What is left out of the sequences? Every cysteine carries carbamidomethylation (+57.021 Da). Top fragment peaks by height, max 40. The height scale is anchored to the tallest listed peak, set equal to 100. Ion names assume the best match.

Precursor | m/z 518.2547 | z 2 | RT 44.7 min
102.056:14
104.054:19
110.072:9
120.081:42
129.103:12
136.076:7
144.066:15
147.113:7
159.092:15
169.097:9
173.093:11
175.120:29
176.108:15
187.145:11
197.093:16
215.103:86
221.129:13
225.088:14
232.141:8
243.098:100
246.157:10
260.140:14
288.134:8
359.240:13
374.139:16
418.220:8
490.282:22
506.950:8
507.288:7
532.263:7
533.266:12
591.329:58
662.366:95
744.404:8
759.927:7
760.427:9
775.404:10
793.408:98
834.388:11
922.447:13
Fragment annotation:
y1+ +R	175.120
y2+ +A	246.157
y3+ +I	359.240
y4+ +M	490.282
y5+ +T	591.329
y6+ +A	662.366
y7+ +M	793.408
y8+ +E	922.447
b2+ +[+42.0106]-AE	243.098
b3+ +M	374.139
y7-H2O+	775.404
b2-H2O+	225.088
a2+	215.103
AT internal	173.093
imm. E	102.056
imm. M	104.054
Candidate peptides:
* [+42.0106]-AEMATMIAR (confidence 0.70)
* [+42.0106]-AEMATMLAR (confidence 0.15)
Leucine and isoleucine cannot be told apart here.
Precursor neutral mass: 1034.495 Da

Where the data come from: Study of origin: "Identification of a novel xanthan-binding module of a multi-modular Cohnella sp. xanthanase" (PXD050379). Taxon: Cohnella sp. Sample conditions: strain: 56 VKM B-36720; genome: JAZDQE000000000; material: culture supernatant (secretome); extract: in-gel tryptic digest. Enzyme: trypsin. Measured on Q Exactive HF (HCD).